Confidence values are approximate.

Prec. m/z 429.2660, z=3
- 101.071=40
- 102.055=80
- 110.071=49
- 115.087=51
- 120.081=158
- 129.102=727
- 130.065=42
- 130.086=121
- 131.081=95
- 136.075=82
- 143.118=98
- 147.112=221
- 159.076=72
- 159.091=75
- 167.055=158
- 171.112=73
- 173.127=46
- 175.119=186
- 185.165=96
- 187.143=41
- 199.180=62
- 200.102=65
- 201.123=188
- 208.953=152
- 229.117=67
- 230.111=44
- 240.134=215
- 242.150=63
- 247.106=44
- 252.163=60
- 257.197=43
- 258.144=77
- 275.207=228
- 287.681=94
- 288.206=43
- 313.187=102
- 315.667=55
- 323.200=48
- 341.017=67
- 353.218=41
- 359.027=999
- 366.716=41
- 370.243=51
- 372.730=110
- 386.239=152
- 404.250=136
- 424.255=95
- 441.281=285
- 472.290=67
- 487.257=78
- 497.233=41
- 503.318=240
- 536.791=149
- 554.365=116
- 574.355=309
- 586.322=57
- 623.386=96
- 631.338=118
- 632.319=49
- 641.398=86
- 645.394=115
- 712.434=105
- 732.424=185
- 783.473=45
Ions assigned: 101.071 (immonium Q); 102.055 (immonium E); 129.102 (y1-H2O); 130.086 (y1-NH3); 147.112 (y1); 230.111 (SAA internal); 242.150 (AAV internal); 252.163 (y4^2); 257.197 (y2-H2O); 275.207 (y2); 287.681 (y5^2); 313.187 (LQA internal); 323.200 (y6^2); 353.218 (b3-NH3); 366.716 (y7^2); 370.243 (b3); 386.239 (y3-H2O); 404.250 (y3); 424.255 (b4-NH3); 441.281 (b4); 503.318 (y4); 554.365 (b5); 574.355 (y5); 623.386 (b6-H2O); 641.398 (b6); 645.394 (y6); 712.434 (b7); 732.424 (y7); 783.473 (b8)
Candidate peptides:
1. KLQALSAAVEKK (prob. 99%)
Molecular formula: C57H104N16O17 | Share of listed intensity explained: 50% | Cleavages seen: 9 of 11 | Protein: Dynein regulatory complex subunit 4 (GAS8, O95995) | Residues: 370-381 | Organism: Homo sapiens

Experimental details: The specimen is from Homo sapiens. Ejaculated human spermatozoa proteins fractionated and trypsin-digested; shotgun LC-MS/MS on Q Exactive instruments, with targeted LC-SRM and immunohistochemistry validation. Sample details: material: ejaculated spermatozoa. Digestion protease: trypsin. Fragmentation technique: HCD.